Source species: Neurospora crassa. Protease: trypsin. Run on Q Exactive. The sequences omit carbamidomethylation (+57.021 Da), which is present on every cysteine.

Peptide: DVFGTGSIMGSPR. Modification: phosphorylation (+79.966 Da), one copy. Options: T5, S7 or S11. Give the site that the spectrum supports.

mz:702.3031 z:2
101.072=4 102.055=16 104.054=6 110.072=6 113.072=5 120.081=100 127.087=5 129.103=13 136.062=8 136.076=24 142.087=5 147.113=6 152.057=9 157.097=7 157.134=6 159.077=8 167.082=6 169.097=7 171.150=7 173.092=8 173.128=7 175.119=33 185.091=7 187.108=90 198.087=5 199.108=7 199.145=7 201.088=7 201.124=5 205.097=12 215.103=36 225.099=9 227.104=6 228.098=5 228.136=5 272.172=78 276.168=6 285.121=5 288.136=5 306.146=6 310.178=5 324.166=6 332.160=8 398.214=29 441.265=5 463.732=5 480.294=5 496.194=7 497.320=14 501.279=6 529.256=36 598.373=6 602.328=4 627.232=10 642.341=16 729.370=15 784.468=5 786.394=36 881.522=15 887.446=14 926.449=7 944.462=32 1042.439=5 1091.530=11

The answer is S11, corresponding to DVFGTGSIMGS(+79.97)PR. Ion(s) y4 at 496.194 and y5 at 627.232: match for S11, no match for S7. Evidence: y4 at 496.194 and y5 at 627.232. Fits S11. Does not fit T5.

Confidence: 0.99
Peak labels:
y1 +R	175.12
y2 +P	272.17
y4 +GS(+79.97)	496.19
y5 +M	627.23
y10	1042.44
b2 +DV	215.10
y4-H3PO4	398.21
y5-H3PO4	529.26
y6-H3PO4	642.34
y7-H3PO4	729.37
y8-H3PO4	786.39
y9-H3PO4	887.45
y10-H3PO4	944.46
y11-H3PO4	1091.53
a2	187.11
int GT	159.08
int SI-CO	173.13
int SI	201.12
int FG	205.10
int FGT-H2O	288.14
int FGT	306.15
Imm-M	104.05
Imm-F	120.08